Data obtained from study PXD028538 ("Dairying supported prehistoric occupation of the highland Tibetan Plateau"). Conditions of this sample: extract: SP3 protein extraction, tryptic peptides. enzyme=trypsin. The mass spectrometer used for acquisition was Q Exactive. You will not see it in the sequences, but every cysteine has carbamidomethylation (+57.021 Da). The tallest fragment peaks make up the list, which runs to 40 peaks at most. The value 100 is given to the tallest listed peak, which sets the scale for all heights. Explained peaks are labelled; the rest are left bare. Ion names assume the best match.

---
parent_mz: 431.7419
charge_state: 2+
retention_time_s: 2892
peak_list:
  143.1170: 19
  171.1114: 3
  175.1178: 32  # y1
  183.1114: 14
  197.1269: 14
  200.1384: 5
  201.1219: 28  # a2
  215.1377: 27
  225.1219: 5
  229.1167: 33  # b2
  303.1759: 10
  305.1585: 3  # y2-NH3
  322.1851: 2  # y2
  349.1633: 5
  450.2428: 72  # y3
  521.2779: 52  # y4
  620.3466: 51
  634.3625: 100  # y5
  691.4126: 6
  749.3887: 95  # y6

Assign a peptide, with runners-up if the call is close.
IDLAQFR
Estimated confidence: firm